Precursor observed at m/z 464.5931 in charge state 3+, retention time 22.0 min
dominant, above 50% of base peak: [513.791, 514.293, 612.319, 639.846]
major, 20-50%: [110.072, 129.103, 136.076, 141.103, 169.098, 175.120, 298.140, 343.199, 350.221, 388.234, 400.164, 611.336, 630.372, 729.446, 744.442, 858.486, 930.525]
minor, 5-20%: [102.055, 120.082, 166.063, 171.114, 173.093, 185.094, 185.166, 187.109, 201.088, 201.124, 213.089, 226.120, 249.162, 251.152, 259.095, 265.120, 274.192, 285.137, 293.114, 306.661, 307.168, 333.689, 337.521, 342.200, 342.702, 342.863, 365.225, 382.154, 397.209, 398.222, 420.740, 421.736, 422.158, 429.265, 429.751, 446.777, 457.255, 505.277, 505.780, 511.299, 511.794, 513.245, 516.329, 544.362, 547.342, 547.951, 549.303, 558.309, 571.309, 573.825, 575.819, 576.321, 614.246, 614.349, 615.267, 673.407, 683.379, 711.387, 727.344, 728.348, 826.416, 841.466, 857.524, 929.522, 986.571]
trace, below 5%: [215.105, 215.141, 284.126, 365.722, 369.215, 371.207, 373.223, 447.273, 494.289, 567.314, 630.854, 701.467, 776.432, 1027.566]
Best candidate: IYEEIAEQLRK
Confidence: high
Elemental formula: C62H102N16O20
Monoisotopic mass: 1390.7456 Da
Error: +8.5 ppm
Share of listed intensity explained: 18%
Cleavages seen: 7 of 10
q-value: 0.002
Protein match: GntR bacterial regulatory protein HTH signature (DEACI_2580, A0A8S0WGP5)
Species: Acididesulfobacillus acetoxydans
Residues the ladder does not order: Q8-K11
Labelled peaks: 544.362 y4; 673.407 y5 +E; 744.442 y6 +A; 857.524 y7 +I; 429.265 y7(2+); 986.571 y8 +E; 558.309 y9(2+) +E; 639.846 y10(2+) +Y; 129.103 y1-H2O; 549.303 y9-H2O(2+); 249.162 a2; 102.055 imm E; 136.076 imm Y
Likely also present: VIHFDVDPAEVNKNVR (4+, m/z 463.75): 175.120 y1; 274.192 y2; 350.221 b3; 388.234 y3; 516.329 y4; 612.319 b5; 630.372 y5; 711.387 b6; 729.446 y6; 826.416 b7; 858.486 y7; 929.522 y8

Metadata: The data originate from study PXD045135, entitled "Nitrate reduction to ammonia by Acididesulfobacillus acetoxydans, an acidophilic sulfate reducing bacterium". Sample origin: Acididesulfobacillus acetoxydans. The sample: strain: DSM 29876; material: cells; medium: anoxic basal medium with glycerol and yeast extract; time: mid-exponential phase; treatment: sulfate as electron acceptor (20 mM sulfate). Protein digestion was performed with trypsin. MS instrument: Orbitrap Exploris 480 | fragmentation: HCD.